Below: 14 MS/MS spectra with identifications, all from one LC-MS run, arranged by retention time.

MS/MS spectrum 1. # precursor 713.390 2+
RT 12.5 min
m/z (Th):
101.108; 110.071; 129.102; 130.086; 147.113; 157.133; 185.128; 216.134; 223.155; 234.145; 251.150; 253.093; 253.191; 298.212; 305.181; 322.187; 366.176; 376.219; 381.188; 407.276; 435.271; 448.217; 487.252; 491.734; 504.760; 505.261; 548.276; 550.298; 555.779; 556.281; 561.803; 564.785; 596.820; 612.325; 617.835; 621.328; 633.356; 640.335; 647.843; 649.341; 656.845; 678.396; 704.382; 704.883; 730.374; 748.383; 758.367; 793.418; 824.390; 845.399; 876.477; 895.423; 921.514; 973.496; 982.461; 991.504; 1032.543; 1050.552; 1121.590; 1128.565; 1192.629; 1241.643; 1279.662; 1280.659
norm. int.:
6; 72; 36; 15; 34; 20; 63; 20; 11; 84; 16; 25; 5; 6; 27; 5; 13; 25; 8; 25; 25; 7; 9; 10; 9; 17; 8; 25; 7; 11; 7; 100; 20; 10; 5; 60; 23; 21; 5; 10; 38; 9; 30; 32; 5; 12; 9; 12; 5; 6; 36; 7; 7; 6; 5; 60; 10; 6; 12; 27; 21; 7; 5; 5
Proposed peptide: IALHDKDKEAASK
Match probability: 99%
Neutral mass: 1424.765 Da | Residues the ladder does not order: none
Ions assigned: y1 at 147.113; y2 at 234.145; y3 at 305.181; y4 at 376.219; y5 at 505.261; y6 at 633.356; y7 at 748.383; y8 at 876.477; y9 at 991.504; y10 at 1128.565; y10^2 at 564.785; y11 at 1241.643; y11^2 at 621.328; y12^2 at 656.845; b2 at 185.128; b3 at 298.212; b4 at 435.271; b5 at 550.298; b6 at 678.396; b7 at 793.418; b8 at 921.514; b9 at 1050.552; b10 at 1121.590; b11 at 1192.629; b11^2 at 596.820; b12 at 1279.662; b12^2 at 640.335; y1-H2O at 129.102; y1-NH3 at 130.086; y2-H2O at 216.134; y5-H2O at 487.252; y7-H2O at 730.374; y9-H2O at 973.496; y10-H2O^2 at 555.779; y11-H2O^2 at 612.325; y12-H2O^2 at 647.843; b9-H2O at 1032.543; a2 at 157.133; a4 at 407.276; precursor-H2O^2 at 704.382; int(LH-CO) at 223.155; int(LH) at 251.150; int(HD) at 253.093; int(ALH) at 322.187; int(LHD) at 366.176; int(HDK) at 381.188; Imm-K at 101.108; Imm-H at 110.071; precursor-H2O^2+i at 704.883; b12+i at 1280.659

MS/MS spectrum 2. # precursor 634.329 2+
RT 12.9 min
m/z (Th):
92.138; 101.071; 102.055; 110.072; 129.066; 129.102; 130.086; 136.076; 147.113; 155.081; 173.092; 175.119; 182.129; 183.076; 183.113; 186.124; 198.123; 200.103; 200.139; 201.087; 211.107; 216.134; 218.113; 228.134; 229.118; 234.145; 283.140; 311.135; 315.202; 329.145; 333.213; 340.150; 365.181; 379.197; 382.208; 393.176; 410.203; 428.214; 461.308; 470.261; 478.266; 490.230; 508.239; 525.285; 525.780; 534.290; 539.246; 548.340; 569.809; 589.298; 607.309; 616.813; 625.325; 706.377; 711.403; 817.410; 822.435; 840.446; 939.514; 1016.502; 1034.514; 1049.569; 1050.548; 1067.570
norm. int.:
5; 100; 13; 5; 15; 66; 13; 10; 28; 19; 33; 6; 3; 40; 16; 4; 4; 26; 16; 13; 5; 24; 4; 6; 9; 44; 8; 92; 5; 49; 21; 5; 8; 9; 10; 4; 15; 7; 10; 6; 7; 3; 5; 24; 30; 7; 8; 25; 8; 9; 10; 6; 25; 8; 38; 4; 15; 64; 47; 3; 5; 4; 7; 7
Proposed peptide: EAQVEYSKVSK
Match probability: 99%
Taxon: Acetivibrio thermocellus | Neutral mass: 1266.643 Da | Residues the ladder does not order: none
Ions assigned: y1 at 147.113; y2 at 234.145; y3 at 333.213; y4 at 461.308; y5 at 548.340; y6 at 711.403; y7 at 840.446; y8 at 939.514; y8^2 at 470.261; y9 at 1067.570; y9^2 at 534.290; y10^2 at 569.809; b2 at 201.087; b3 at 329.145; b4 at 428.214; b9 at 1034.514; y1-H2O at 129.102; y1-NH3 at 130.086; y2-H2O at 216.134; y3-H2O at 315.202; y7-H2O at 822.435; y9-H2O at 1049.569; y9-NH3 at 1050.548; y9-H2O^2 at 525.285; y9-NH3^2 at 525.780; b2-H2O at 183.076; b3-H2O at 311.135; b4-H2O at 410.203; b5-H2O at 539.246; b9-H2O at 1016.502; a1 at 102.055; a2 at 173.092; precursor-H2O^2 at 625.325; int(AQ) at 200.103; int(QV-CO) at 200.139; int(VE-H2O) at 211.107; int(QV) at 228.134; int(VE) at 229.118; int(YSK) at 379.197; int(YSKV) at 478.266; int(EYSK) at 508.239; Imm-Q at 101.071; Imm-Y at 136.076

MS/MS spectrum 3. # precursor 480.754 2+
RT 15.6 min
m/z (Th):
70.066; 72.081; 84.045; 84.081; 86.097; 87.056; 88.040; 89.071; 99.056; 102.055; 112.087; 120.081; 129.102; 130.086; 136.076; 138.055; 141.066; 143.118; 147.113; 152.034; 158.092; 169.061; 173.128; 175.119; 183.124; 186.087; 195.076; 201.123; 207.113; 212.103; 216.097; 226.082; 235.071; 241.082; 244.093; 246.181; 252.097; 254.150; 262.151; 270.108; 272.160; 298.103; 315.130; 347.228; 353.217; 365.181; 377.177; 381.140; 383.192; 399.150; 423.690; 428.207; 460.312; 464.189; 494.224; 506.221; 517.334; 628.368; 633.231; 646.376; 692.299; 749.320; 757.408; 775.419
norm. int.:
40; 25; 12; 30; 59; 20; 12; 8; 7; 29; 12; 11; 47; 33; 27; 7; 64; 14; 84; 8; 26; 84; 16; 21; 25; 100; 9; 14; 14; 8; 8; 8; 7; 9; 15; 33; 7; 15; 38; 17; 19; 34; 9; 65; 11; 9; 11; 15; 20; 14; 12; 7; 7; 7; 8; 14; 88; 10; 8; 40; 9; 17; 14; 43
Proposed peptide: ANEEGITVK
Match probability: 99%
Taxon: Acetivibrio thermocellus | Neutral mass: 959.493 Da | Residues the ladder does not order: A1-N2
Ions assigned: y1 at 147.113; y2 at 246.181; y3 at 347.228; y4 at 460.312; y5 at 517.334; y6 at 646.376; y7 at 775.419; b2 at 186.087; b3 at 315.130; y1-H2O at 129.102; y1-NH3 at 130.086; y6-H2O at 628.368; y7-H2O at 757.408; b2-NH3 at 169.061; b3-NH3 at 298.103; a2 at 158.092; int(TV-CO) at 173.128; int(TV) at 201.123; int(NE-CO) at 216.097; int(NE-H2O) at 226.082; int(NE) at 244.093; int(GIT-H2O) at 254.150; int(GIT) at 272.160; Imm-V at 72.081; Imm-E-H2O at 84.045; Imm-K-NH3 at 84.081; Imm-L/I at 86.097; Imm-N at 87.056; Imm-E at 102.055

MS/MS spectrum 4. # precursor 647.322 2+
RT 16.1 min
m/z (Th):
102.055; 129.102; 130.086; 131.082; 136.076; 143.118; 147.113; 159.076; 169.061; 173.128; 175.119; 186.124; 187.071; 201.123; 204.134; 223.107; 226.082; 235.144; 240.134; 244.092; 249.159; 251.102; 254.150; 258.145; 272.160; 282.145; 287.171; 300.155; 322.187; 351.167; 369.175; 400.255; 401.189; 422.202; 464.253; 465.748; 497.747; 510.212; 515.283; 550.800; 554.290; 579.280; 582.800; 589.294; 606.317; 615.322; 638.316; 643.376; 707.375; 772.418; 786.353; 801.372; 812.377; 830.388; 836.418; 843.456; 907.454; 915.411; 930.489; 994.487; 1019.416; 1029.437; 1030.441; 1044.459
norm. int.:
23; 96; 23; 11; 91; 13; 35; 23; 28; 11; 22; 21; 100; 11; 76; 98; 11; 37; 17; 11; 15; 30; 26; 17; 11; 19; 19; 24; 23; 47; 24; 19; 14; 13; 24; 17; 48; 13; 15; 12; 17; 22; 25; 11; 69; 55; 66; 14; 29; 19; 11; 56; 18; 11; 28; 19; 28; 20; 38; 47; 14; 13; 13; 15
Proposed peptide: EGLSAEKDLM(ox)GK
Match probability: 99%
Taxon: Acetivibrio thermocellus | Neutral mass: 1292.629 Da | Residues the ladder does not order: none
Ions assigned: y1 at 147.113; y2 at 204.134; y3 at 351.167; y4 at 464.253; y5 at 579.280; y6 at 707.375; y7 at 836.418; y8 at 907.454; y9 at 994.487; y9^2 at 497.747; y10^2 at 554.290; y11^2 at 582.800; b2 at 187.071; b3 at 300.155; b8 at 830.388; y1-H2O at 129.102; y1-NH3 at 130.086; y2-H2O at 186.124; y3-CH4SO at 287.171; y4-CH4SO at 400.255; y5-CH4SO at 515.283; y6-CH4SO at 643.376; y7-CH4SO at 772.418; y8-CH4SO at 843.456; y9-CH4SO at 930.489; y9-CH4SO^2 at 465.748; y11-CH4SO^2 at 550.800; b2-H2O at 169.061; b3-H2O at 282.145; b4-H2O at 369.175; b8-H2O at 812.377; a1 at 102.055; a2 at 159.076; a3 at 272.160; precursor-CH4SO^2 at 615.322; precursor-H2O^2 at 638.316; int(LS-CO) at 173.128; int(LS) at 201.123; int(EK-H2O) at 240.134; int(EK) at 258.145

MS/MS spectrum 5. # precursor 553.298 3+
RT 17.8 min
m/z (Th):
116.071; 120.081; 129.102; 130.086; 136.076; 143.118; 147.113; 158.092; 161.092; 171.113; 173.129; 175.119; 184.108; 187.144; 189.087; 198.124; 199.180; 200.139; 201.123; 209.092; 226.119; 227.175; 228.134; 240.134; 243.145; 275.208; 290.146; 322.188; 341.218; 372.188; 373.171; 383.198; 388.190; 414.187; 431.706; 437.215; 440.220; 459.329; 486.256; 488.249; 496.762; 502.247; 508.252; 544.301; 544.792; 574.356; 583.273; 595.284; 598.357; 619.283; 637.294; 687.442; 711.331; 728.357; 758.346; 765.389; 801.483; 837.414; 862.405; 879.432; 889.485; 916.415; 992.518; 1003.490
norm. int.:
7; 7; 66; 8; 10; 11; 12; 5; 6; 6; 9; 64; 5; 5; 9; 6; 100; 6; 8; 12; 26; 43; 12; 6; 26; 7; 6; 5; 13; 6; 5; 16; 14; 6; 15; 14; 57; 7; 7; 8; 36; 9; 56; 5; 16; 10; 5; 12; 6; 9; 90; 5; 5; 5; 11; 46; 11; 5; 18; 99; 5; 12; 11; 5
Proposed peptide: KEDLNQENLDALKK
Match probability: 90%
Neutral mass: 1656.872 Da | Residues the ladder does not order: E2-D3, N5-Q6, A11-L12
Ions assigned: y1 at 147.113; y2 at 275.208; y4 at 459.329; y5 at 574.356; y6 at 687.442; y7 at 801.483; y13^2 at 765.389; b3 at 373.171; b4 at 486.256; b6 at 728.357; y1-H2O at 129.102; y1-NH3 at 130.086; b2-H2O at 240.134; b5-NH3 at 583.273; b6-NH3 at 711.331

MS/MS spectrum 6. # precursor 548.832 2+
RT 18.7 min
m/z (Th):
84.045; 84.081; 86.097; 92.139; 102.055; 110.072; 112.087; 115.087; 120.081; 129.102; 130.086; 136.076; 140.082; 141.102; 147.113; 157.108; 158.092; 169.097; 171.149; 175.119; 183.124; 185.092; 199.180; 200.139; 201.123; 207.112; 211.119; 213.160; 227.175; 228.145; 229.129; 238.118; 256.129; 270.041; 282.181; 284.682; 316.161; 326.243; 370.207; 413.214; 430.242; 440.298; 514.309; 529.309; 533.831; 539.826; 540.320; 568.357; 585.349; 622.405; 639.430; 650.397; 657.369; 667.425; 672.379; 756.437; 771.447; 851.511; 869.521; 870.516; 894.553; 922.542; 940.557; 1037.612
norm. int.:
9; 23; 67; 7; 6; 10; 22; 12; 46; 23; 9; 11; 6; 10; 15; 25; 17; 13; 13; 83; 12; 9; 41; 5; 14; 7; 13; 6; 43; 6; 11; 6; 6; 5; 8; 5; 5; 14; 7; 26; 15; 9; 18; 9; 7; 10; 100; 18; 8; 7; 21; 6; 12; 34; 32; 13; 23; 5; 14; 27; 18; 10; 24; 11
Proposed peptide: RALVQVPSAR
Match probability: 99%
Taxon: Methanothermobacter thermautotrophicus | Neutral mass: 1095.649 Da | Residues the ladder does not order: P7-S8
Ions assigned: y1 at 175.119; y4 at 430.242; y5 at 529.309; y6 at 657.369; y7 at 756.437; y8 at 869.521; y9 at 940.557; b2 at 228.145; b4 at 440.298; b5 at 568.357; b5^2 at 284.682; b6 at 667.425; b8 at 851.511; b9 at 922.542; y1-H2O at 157.108; y1-NH3 at 158.092; y2-NH3 at 229.129; y3-NH3 at 316.161; y4-NH3 at 413.214; y7-NH3^2 at 370.207; b2-NH3 at 211.119; b6-NH3 at 650.397; a6 at 639.430; a9 at 894.553; precursor-H2O^2 at 539.826; precursor-NH3^2 at 540.320; int(PS) at 185.092; int(LV) at 213.160; int(PSA-H2O) at 238.118; int(PSA) at 256.129; Imm-Q-NH3 at 84.045; Imm-L/I at 86.097; Imm-R-NH3 at 112.087

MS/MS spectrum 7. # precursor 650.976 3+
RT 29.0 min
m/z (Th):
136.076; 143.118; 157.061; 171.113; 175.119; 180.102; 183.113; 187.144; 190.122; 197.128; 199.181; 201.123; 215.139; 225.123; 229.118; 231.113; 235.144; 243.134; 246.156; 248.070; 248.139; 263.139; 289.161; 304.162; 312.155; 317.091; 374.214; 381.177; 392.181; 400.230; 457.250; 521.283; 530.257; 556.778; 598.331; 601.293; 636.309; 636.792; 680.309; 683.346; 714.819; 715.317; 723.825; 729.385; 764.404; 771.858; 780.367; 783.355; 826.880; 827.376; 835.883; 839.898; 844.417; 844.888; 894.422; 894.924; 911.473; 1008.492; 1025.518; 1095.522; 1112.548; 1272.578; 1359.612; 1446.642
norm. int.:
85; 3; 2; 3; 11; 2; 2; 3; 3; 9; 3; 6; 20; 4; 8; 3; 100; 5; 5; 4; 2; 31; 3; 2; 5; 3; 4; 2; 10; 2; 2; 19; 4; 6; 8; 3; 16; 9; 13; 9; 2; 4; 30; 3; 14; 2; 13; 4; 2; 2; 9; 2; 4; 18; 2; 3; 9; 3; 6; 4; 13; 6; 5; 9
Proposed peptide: YVEISSC(cam)SNFKDFQAR
Match probability: 99%
Taxon: Tepidanaerobacter acetatoxydans | Neutral mass: 1949.906 Da | Residues the ladder does not order: none
Ions assigned: y1 at 175.119; y2 at 246.156; y3 at 374.214; y4 at 521.283; y5 at 636.309; y6 at 764.404; y7 at 911.473; y8 at 1025.518; y9 at 1112.548; y9^2 at 556.778; y10 at 1272.578; y10^2 at 636.792; y11 at 1359.612; y11^2 at 680.309; y12 at 1446.642; y12^2 at 723.825; y13^2 at 780.367; y14^2 at 844.888; y15^2 at 894.422; b2 at 263.139; b3 at 392.181; y8-NH3 at 1008.492; y9-NH3 at 1095.522; y12-H2O^2 at 714.819; y12-NH3^2 at 715.317; y13-NH3^2 at 771.858; y14-H2O^2 at 835.883; a2 at 235.144; int(IS-H2O) at 183.113; int(IS) at 201.123; int(EI-CO) at 215.139; int(EI-H2O) at 225.123; int(VE) at 229.118; int(EI) at 243.134; int(SC(cam)) at 248.070; Imm-Y at 136.076; y15^2+i at 894.924

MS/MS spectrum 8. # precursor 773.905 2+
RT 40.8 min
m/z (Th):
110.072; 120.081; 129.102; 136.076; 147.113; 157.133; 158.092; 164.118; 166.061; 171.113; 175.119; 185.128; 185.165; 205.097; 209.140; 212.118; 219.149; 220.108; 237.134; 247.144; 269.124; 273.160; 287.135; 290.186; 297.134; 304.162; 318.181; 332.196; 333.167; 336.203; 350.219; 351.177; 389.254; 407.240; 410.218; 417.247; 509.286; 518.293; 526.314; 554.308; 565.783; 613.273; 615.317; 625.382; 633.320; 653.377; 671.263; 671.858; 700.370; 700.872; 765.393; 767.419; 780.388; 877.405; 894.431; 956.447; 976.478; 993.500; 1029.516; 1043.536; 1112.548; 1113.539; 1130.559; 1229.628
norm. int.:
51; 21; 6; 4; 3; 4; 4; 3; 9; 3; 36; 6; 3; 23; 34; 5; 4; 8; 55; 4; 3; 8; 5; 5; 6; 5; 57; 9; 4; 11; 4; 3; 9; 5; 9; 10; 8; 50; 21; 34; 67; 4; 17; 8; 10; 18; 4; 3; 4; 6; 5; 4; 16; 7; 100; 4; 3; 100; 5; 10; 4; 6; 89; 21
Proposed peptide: FGIVHVNFDTLER
Match probability: 99%
Taxon: Acetivibrio thermocellus | Neutral mass: 1545.795 Da | Residues the ladder does not order: none
Ions assigned: y1 at 175.119; y2 at 304.162; y4 at 518.293; y5 at 633.320; y6 at 780.388; y7 at 894.431; y8 at 993.500; y10 at 1229.628; y10^2 at 615.317; y11^2 at 671.858; y12^2 at 700.370; b2 at 205.097; b3 at 318.181; b4 at 417.247; b5 at 554.308; b6 at 653.377; b7 at 767.419; b9 at 1029.516; b10 at 1130.559; b10^2 at 565.783; y1-NH3 at 158.092; y2-NH3 at 287.135; y7-NH3 at 877.405; y8-NH3 at 976.478; b10-H2O at 1112.548; b10-NH3 at 1113.539; a3 at 290.186; a4 at 389.254; a5 at 526.314; a6 at 625.382; precursor-NH3^2 at 765.393; int(GI) at 171.113; int(VH-CO) at 209.140; int(VH) at 237.134; int(VHV) at 336.203; int(IVH) at 350.219; int(HVN) at 351.177; int(GIVH) at 407.240; Imm-H at 110.072; Imm-F at 120.081; y12^2+i at 700.872

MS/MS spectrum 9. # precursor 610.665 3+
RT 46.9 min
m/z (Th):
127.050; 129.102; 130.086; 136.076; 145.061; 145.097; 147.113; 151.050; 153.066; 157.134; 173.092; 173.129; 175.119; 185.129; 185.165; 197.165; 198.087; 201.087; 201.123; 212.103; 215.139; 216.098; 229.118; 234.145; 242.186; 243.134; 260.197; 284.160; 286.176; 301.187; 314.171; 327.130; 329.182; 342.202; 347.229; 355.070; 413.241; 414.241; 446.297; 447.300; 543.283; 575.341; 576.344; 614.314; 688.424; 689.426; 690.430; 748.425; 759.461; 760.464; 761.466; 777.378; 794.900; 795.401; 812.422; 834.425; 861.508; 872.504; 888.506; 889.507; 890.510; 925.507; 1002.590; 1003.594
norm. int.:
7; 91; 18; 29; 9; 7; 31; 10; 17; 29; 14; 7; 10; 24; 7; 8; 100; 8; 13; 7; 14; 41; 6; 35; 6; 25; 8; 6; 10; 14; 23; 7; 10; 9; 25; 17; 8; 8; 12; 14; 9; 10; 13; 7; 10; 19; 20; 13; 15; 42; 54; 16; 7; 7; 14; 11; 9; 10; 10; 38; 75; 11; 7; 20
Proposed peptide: KLGDEAYKIYEM(ox)LIK
Match probability: 90%
Taxon: Acetivibrio thermocellus | Neutral mass: 1828.973 Da | Residues the ladder does not order: K1-L2, G3-A6, Y10-L13
Ions assigned: y1 at 147.113; y2 at 260.197; y6 at 812.422; y7 at 925.507; y13^2 at 794.900; b2 at 242.186; b6 at 614.314; b7 at 777.378; y1-H2O at 129.102; y1-NH3 at 130.086; y6-CH4SO at 748.425; y6-NH3 at 795.401; y7-CH4SO at 861.508; Imm-Y at 136.076

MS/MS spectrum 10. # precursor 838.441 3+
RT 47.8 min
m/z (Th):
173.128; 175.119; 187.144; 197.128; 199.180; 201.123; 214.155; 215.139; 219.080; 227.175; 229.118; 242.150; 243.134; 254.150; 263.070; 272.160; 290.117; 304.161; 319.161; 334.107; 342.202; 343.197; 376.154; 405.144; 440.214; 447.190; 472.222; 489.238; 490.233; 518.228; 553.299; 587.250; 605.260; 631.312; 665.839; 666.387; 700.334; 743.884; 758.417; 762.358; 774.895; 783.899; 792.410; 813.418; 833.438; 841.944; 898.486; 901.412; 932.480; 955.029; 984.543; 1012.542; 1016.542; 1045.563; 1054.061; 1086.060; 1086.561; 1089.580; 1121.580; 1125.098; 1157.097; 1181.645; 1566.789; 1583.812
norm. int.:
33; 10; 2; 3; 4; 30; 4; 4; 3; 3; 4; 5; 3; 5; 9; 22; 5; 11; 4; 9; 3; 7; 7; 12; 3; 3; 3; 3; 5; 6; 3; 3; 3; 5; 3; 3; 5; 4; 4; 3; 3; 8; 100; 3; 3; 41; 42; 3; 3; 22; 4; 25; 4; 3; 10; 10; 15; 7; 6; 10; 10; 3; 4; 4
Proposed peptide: TVAAM(ox)DLLVPGVGEIIGGSQREER
Match probability: 99%
Neutral mass: 2512.301 Da | Residues the ladder does not order: T1-V2, G11-V12, G13-E22
Ions assigned: y1 at 175.119; y2 at 304.161; y12^2 at 665.839; y14^2 at 743.884; y15 at 1583.812; y15^2 at 792.410; y16^2 at 841.944; y17^2 at 898.486; y18^2 at 955.029; y19^2 at 1012.542; y20^2 at 1086.060; y21^2 at 1121.580; y22^2 at 1157.097; b2 at 201.123; b3 at 272.160; b4 at 343.197; b5 at 490.233; b6 at 605.260; y8-NH3 at 901.412; y15-NH3 at 1566.789; y15-NH3^2 at 783.899; y16-NH3^2 at 833.438; y20-CH4SO^2 at 1054.061; y21-CH4SO^2 at 1089.580; y22-CH4SO^2 at 1125.098; b3-H2O at 254.150; b5-H2O at 472.222; b6-H2O at 587.250; b7-H2O at 700.334; b8-H2O at 813.418; a2 at 173.128; int(VP) at 197.128; int(LL-CO) at 199.180; int(EI-CO) at 215.139; int(AM(ox)) at 219.080; int(LL) at 227.175; int(DL) at 229.118; int(VAA) at 242.150; int(EI) at 243.134; int(M(ox)D) at 263.070; int(AAM(ox)) at 290.117; int(AM(ox)D) at 334.107; int(DLL) at 342.202; int(M(ox)DL) at 376.154; int(AAM(ox)D) at 405.144; int(PGVGE) at 440.214; int(AM(ox)DL) at 447.190; int(M(ox)DLL) at 489.238; int(PGVGEI) at 553.299; y20^2+i at 1086.561

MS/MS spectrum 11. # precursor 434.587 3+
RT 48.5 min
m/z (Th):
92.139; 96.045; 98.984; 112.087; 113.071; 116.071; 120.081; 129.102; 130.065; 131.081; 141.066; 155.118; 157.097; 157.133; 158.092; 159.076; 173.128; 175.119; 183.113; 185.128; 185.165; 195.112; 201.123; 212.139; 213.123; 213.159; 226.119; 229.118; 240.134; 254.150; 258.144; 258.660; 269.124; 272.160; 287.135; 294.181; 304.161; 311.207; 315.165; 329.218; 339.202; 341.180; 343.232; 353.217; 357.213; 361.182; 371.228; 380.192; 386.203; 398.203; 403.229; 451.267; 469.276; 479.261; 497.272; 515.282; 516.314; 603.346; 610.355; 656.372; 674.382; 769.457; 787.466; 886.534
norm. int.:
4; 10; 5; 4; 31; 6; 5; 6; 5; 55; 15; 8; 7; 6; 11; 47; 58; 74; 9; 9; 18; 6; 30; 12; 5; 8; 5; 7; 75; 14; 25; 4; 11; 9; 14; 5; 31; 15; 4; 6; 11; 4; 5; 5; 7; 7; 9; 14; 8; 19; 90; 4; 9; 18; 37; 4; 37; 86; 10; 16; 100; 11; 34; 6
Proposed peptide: GTVGTVIASLVER
Match probability: 99%
Taxon: Methanothermobacter thermautotrophicus | Neutral mass: 1300.739 Da | Residues the ladder does not order: G1-T2
Ions assigned: y1 at 175.119; y2 at 304.161; y3 at 403.229; y4 at 516.314; y4^2 at 258.660; y5 at 603.346; y6 at 674.382; y7 at 787.466; y8 at 886.534; b2 at 159.076; b3 at 258.144; b4 at 315.165; b6 at 515.282; y1-NH3 at 158.092; y2-NH3 at 287.135; y3-NH3 at 386.203; y6-H2O at 656.372; y7-H2O at 769.457; b2-H2O at 141.066; b3-H2O at 240.134; b5-H2O at 398.203; b6-H2O at 497.272; b7-H2O at 610.355; a2 at 131.081; int(VG-CO) at 129.102; int(VG) at 157.097; int(IA-CO) at 157.133; int(TV-CO) at 173.128; int(TV-H2O) at 183.113; int(IA) at 185.128; int(VI-CO) at 185.165; int(TV) at 201.123; int(VI) at 213.159; int(VE) at 229.118; int(IAS-H2O) at 254.150; int(IAS) at 272.160; int(VGTV) at 357.213; int(GTVI) at 371.228; Imm-R-NH3 at 112.087

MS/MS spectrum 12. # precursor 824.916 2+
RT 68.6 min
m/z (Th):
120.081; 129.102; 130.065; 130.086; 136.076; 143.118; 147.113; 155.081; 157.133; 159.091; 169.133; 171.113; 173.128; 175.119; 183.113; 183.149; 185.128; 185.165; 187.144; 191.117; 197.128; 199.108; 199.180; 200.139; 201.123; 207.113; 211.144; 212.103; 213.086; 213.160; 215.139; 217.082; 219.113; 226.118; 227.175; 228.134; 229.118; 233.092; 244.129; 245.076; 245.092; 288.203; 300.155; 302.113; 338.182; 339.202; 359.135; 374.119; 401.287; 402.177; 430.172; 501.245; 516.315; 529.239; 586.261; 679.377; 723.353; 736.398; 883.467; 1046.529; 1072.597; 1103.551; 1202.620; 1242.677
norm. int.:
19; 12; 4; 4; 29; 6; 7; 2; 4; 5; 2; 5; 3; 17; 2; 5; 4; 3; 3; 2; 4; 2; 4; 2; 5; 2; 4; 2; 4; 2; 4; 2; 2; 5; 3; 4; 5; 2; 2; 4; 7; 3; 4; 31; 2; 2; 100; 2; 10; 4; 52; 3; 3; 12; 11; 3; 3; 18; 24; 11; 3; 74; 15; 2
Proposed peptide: FNGGAVGYFGYDLIR
Match probability: 99%
Taxon: Acetivibrio thermocellus | Neutral mass: 1647.817 Da | Residues the ladder does not order: F1-A5
Ions assigned: y1 at 175.119; y2 at 288.203; y3 at 401.287; y4 at 516.315; y5 at 679.377; y6 at 736.398; y7 at 883.467; y8 at 1046.529; y9 at 1103.551; y10 at 1202.620; b2-NH3 at 245.092; b3-NH3 at 302.113; b4-NH3 at 359.135; b5-NH3 at 430.172; b6-NH3 at 529.239; b7-NH3 at 586.261; int(AV-CO) at 143.118; int(AV) at 171.113; int(LI-CO) at 199.180; int(DL-CO) at 201.123; int(LI) at 227.175; int(GAV) at 228.134; int(DL) at 229.118; Imm-F at 120.081; Imm-Y at 136.076

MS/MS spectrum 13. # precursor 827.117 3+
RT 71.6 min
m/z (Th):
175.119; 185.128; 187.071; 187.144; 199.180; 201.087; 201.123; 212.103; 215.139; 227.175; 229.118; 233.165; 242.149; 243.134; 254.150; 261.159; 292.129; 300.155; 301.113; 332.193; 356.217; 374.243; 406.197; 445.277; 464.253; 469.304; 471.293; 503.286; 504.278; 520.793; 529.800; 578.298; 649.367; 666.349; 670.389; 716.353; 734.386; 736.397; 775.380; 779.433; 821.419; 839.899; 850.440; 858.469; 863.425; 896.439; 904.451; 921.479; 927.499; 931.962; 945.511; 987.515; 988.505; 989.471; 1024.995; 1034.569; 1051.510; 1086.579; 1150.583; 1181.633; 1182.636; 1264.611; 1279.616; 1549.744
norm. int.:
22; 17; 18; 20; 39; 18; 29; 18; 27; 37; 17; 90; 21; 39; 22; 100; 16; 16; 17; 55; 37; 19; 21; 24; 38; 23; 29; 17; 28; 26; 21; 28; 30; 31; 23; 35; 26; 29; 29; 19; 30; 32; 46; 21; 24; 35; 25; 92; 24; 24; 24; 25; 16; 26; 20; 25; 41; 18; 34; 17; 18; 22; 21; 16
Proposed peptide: QILM(ox)TLQTIASLVETSGVNGM(ox)LK
Match probability: 90%
Neutral mass: 2478.329 Da | Residues the ladder does not order: Q1-I2, L3-T8, I9-L12, E14-T15, G17-V18, G20-K23
Ions assigned: y4 at 464.253; y5 at 578.298; y7 at 734.386; y8 at 821.419; y10 at 1051.510; y11 at 1150.583; b2 at 242.149; b8 at 945.511; y7-CH4SO at 670.389; y9-CH4SO at 858.469; y9-H2O at 904.451; y10-CH4SO at 987.515; y11-CH4SO at 1086.579; b8-H2O at 927.499

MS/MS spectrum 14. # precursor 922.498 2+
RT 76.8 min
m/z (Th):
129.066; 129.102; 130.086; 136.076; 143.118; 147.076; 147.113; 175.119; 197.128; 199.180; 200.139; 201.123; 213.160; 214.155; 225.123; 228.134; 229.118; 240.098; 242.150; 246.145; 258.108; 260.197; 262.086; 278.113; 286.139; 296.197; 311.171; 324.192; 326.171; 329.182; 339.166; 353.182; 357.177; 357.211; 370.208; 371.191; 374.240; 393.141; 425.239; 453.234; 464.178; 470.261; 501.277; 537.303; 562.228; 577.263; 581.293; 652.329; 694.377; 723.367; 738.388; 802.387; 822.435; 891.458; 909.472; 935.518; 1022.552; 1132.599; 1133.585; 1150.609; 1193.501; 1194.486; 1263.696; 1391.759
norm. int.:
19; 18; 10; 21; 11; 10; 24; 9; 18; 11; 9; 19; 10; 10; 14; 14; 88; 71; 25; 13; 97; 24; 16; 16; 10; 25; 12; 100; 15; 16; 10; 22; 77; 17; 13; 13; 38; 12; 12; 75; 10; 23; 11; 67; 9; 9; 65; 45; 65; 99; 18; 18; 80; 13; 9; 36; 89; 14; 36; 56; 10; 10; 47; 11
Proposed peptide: (pyro)-QIVEQLQSLVADYNLK
Match probability: 99%
Taxon: Acetivibrio thermocellus | Neutral mass: 1842.981 Da | Residues the ladder does not order: Q1-I2
Ions assigned: y1 at 147.113; y2 at 260.197; y3 at 374.240; y4 at 537.303; y5 at 652.329; y6 at 723.367; y8 at 935.518; y10 at 1150.609; y11 at 1263.696; y12 at 1391.759; b2 at 225.123; b3 at 324.192; b4 at 453.234; b5 at 581.293; b6 at 694.377; b7 at 822.435; b8 at 909.472; b9 at 1022.552; y1-H2O at 129.102; y1-NH3 at 130.086; y3-NH3 at 357.211; y10-H2O at 1132.599; y10-NH3 at 1133.585; b8-H2O at 891.458; a2 at 197.128; a3 at 296.197; a4 at 425.239; int(NL-CO) at 200.139; int(SL) at 201.123; int(IV) at 213.160; int(QL-CO) at 214.155; int(NL) at 228.134; int(VE) at 229.118; int(EQ-H2O) at 240.098; int(QL) at 242.150; int(EQ) at 258.108; int(YN) at 278.113; int(VAD) at 286.139; int(LQS-H2O) at 311.171; int(LQS) at 329.182; int(VEQ-H2O) at 339.166; int(EQL-H2O) at 353.182; int(VEQ) at 357.177; int(QLQ) at 370.208; int(EQL) at 371.191; int(DYN) at 393.141; int(ADYN) at 464.178; int(IVEQ) at 470.261; Imm-Y at 136.076

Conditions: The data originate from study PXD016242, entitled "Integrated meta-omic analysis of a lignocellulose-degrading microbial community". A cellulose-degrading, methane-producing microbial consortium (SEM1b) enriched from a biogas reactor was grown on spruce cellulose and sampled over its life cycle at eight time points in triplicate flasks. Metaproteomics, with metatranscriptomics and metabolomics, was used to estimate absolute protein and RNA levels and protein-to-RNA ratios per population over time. Sample conditions: organism: SEM1b microbial consortium (Ruminiclostridium thermocellum, Coprothermobacter proteolyticus, Methanothermobacter thermautotrophicus and others); material: cells from culture; medium: spruce cellulose medium; time: 23 h. Cleaved with trypsin. Fragmentation by HCD; spectra measured on Q Exactive.